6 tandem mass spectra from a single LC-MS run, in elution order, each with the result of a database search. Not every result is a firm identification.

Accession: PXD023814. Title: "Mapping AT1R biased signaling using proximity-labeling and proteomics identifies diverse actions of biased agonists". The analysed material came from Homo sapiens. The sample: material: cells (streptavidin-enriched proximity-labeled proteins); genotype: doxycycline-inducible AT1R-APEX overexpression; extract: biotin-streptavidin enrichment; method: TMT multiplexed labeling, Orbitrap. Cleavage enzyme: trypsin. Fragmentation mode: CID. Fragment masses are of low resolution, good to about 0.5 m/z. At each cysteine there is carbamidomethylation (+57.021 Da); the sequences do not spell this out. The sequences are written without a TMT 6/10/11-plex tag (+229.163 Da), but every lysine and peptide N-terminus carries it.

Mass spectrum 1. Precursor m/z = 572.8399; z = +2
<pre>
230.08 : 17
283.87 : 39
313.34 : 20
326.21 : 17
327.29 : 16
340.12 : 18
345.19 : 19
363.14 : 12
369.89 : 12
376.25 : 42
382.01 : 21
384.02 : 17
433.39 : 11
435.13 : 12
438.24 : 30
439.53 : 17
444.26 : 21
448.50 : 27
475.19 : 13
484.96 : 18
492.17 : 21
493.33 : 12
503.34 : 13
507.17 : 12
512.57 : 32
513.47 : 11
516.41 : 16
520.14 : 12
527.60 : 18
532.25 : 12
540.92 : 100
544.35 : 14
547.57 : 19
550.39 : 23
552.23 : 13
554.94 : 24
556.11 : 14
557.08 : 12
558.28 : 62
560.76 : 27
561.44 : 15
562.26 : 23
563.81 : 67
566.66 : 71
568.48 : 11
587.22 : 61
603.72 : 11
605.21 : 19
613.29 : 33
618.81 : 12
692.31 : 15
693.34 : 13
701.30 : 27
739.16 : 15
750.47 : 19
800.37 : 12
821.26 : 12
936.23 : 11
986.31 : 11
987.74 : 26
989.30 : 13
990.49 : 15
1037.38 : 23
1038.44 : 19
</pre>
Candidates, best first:
* DVNPGGK - 0.65
* something unlisted - 0.35
Marked peaks:
b1	345.19
y1	376.25
y2	433.39
b2	444.26
b3	558.28
prec-18^2	563.81
y4	587.22
y5	701.30
y6	800.37

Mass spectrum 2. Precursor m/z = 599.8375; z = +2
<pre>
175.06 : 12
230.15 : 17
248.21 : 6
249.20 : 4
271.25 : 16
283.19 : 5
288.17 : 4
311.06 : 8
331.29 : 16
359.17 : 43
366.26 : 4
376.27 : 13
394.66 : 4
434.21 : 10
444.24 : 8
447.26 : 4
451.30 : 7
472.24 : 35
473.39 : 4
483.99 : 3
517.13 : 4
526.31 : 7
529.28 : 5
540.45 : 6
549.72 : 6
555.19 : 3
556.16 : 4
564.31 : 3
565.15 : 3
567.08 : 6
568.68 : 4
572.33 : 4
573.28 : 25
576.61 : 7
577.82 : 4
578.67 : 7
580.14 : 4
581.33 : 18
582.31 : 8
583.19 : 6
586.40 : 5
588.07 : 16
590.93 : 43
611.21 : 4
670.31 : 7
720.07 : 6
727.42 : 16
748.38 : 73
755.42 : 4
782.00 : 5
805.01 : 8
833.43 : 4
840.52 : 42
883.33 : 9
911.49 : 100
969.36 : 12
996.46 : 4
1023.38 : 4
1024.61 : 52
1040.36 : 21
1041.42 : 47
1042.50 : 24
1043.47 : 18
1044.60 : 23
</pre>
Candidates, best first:
* ELEFYLR - 0.60
* something unlisted - 0.40
Marked peaks:
y1	175.06
y2-17	271.25
y2	288.17
a1	331.29
b1	359.17
y3-17	434.21
a2	444.24
y3	451.30
b2	472.24
b2 13C	473.39
a3	573.28
y4-17	581.33
y4-17 13C	582.31
prec-18^2	590.93
y5	727.42
b4	748.38
y6	840.52
b5	911.49
b6	1024.61

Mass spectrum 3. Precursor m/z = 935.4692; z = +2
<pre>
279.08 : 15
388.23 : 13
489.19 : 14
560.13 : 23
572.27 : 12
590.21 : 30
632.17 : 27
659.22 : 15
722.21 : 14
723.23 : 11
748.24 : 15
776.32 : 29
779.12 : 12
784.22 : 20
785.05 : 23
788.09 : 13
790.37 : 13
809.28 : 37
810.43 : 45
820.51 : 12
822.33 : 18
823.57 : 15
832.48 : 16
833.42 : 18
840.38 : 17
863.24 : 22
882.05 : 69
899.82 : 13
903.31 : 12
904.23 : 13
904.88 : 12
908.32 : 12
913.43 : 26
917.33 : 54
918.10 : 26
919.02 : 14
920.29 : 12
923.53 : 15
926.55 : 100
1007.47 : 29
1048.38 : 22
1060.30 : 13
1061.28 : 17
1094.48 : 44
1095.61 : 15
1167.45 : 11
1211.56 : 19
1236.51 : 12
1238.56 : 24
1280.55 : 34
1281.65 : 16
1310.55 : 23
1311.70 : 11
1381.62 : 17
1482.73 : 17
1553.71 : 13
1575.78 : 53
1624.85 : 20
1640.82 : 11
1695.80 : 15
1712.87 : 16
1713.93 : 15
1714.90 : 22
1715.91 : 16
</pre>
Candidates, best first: unassigned

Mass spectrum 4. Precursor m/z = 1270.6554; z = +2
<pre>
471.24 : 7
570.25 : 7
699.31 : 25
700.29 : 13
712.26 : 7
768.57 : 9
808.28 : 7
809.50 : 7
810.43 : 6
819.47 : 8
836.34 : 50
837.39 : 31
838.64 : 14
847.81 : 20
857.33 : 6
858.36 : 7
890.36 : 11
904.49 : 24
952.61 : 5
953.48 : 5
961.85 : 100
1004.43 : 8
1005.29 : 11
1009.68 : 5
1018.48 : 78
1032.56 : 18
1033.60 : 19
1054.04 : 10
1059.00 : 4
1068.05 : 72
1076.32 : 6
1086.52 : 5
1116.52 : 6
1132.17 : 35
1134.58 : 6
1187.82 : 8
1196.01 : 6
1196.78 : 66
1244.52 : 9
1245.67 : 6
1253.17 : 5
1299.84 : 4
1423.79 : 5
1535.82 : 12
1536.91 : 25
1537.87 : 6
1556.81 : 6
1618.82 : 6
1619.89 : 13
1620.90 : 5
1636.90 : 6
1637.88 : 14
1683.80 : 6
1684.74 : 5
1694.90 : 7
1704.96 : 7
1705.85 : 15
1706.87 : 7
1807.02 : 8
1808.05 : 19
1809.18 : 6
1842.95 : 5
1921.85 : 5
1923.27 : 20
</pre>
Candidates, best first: unidentified

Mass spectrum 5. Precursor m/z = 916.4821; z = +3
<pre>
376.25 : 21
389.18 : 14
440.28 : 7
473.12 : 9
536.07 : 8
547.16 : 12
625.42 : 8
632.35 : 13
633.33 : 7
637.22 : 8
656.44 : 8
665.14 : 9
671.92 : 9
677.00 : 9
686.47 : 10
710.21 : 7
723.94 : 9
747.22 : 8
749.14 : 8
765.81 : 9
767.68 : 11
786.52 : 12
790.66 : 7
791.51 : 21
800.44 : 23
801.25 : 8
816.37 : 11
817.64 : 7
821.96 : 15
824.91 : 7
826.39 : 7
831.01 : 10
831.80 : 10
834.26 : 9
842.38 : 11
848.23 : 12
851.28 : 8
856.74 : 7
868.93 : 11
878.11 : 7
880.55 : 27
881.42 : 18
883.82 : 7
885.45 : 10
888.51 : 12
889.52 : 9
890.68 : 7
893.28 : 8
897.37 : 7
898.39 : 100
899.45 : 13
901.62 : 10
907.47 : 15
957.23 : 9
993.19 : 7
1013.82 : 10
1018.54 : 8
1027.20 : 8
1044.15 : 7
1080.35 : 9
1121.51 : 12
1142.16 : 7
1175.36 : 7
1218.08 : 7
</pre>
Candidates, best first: no reliable match

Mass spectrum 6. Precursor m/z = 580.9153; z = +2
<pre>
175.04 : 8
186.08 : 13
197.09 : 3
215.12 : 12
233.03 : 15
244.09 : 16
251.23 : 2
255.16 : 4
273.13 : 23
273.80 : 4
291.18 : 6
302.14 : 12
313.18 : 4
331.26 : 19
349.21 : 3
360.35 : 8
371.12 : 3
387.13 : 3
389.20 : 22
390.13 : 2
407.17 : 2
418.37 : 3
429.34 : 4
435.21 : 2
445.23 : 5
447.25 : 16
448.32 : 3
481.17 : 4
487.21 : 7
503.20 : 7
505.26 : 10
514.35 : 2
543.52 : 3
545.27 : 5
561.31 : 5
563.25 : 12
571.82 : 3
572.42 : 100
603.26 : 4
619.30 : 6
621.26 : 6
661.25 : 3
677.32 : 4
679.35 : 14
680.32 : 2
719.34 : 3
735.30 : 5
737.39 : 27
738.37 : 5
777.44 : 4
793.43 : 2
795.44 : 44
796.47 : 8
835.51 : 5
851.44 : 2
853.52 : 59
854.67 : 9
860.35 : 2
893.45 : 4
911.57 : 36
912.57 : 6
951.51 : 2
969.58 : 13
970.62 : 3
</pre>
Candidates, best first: not identified